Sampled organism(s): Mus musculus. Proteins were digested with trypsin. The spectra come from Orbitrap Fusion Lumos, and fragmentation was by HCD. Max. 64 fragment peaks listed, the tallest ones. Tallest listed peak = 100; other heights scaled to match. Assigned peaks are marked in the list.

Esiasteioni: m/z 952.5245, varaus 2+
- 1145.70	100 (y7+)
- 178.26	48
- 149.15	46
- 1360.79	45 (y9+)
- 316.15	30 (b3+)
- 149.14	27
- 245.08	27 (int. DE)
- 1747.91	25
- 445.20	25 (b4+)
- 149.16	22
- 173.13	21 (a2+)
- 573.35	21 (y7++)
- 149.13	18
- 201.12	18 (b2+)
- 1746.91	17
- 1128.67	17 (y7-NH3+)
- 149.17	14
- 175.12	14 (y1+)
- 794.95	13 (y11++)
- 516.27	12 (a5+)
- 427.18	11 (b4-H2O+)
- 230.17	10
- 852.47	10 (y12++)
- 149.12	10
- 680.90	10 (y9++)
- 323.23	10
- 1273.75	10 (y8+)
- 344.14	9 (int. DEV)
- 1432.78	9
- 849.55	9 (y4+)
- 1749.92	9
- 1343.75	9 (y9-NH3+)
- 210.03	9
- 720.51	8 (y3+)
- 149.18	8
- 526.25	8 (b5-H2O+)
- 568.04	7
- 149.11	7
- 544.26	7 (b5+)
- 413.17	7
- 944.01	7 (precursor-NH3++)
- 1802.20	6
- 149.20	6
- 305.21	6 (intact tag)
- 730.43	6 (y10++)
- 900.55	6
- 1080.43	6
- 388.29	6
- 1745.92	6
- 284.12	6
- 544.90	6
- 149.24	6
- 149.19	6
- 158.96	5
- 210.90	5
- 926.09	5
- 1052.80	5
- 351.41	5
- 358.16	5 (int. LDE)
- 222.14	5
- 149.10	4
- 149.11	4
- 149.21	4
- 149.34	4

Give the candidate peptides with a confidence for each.
SLDEVSQPAQELK(+304.21)R
Match confidence: confident

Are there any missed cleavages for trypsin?
1, C-terminal to K13.

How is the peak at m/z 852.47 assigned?
m/z 852.47: y12++, the last 12 residues (DEVSQPAQELKR), charge 2+.

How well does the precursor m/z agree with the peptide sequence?
Using the theoretical m/z of 952.5240, one obtains an error of +0.5 ppm.

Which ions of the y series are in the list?
y1, y3, y4, y7, y8, y9, y10, y11 and y12.